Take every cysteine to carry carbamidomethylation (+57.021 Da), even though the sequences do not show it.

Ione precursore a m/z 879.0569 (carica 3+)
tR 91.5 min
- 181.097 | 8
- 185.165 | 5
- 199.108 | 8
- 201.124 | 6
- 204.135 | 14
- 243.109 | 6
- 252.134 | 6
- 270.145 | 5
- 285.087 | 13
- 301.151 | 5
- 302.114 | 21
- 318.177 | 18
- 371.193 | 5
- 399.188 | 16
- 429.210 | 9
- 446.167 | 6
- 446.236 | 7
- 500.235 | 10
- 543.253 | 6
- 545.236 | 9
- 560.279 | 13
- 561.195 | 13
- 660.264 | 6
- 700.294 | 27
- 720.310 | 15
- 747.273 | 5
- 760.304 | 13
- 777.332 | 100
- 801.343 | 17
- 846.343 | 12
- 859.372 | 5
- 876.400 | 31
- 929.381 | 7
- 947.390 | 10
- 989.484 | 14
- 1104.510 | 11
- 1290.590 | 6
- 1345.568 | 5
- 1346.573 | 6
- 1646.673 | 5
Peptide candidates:
- WDSGDWVTPTAEWDLVGCNQNGK (high)
Modified residues: only the fixed ones | Calculated monoisotopic mass: 2634.1445 Da | Mass error: +1.7 ppm | Explained intensity: 88% | Observed mass: 2634.149 Da
Fragment ions: TP-H2O internal (181.10) | TP internal (199.11) | VT internal (201.12) | y2 (204.14) | NQ internal (243.11) | PTA-H2O internal (252.13) | PTA internal (270.15) | y3-NH3 (301.15) | b2 (302.11) | y3 (318.18) | TPTA internal (371.19) | PTAE internal (399.19) | y4-NH3 (429.21) | b4 (446.17) | y4 (446.24) | y5-NH3 (543.25) | y5 (560.28) | b5 (561.20) | PTAEWD internal (700.29) | y6 (720.31) | b6 (747.27) | y7-NH3 (760.30) | y7 (777.33) | b7 (846.34) | y8-NH3 (859.37) | y8 (876.40) | b8-H2O (929.38) | b8 (947.39) | y9 (989.48) | y10 (1104.51) | y11 (1290.59) | b12 (1345.57) | b12+i (1346.57) | b14 (1646.67)

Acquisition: Proteins were subjected to digestion with trypsin. Tandem mass spectra were obtained on Q Exactive.